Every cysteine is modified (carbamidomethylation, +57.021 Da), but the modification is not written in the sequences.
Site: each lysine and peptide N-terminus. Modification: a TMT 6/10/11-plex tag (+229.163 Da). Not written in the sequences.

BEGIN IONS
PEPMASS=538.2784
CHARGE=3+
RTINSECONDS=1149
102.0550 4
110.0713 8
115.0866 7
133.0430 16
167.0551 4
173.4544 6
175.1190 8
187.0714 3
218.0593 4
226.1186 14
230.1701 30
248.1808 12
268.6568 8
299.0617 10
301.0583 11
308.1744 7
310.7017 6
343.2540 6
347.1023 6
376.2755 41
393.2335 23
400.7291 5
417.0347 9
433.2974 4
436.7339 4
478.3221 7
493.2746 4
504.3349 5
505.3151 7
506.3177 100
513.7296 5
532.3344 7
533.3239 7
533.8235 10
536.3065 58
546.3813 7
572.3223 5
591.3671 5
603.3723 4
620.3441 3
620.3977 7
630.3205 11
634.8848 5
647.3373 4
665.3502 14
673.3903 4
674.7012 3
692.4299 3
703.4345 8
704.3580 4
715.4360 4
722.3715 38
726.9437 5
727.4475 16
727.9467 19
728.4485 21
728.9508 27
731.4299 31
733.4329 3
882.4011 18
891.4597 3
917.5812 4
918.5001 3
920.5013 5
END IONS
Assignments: 376.2755 -> y1 +K, 536.3065 -> y2 +C, 268.6568 -> y2^2, 665.3502 -> y3 +E, 722.3715 -> y4 +G, 882.4011 -> y5 +C, 393.2335 -> b1 +Y, 506.3177 -> b2 +I, 603.3723 -> b3 +P, 731.4299 -> b4 +Q, 891.4597 -> b5 +C, 647.3373 -> y3-18, 704.3580 -> y4-18, 478.3221 -> a2, 703.4345 -> a4, 187.0714 -> int. GE, 218.0593 -> int. CG, 226.1186 -> int. PQ, 347.1023 -> int. CGE, 102.0550 -> imm. E, 133.0430 -> imm. C(cam), 230.1701 -> tag ion
Peptide call: YIPQCGECK - 99%
Monoisotopic mass: 1611.8155 Da
Mass error: -1.3 ppm
Explained intensity: 58%
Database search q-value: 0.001
Protein: Alcohol dehydrogenase class-3 (ADH5, P11766)
Protein positions: 93-101
Cleavage: one end was not made by the enzyme
Stretches of unproven order: none

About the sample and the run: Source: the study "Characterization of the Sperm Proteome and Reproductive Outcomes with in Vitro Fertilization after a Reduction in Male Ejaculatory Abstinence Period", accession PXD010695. Taxon: Homo sapiens. Sample conditions: material: sperm from semen; clinical group: normal. The proteins underwent trypsin digestion. The instrument in this experiment was Orbitrap Fusion; ions were fragmented by HCD.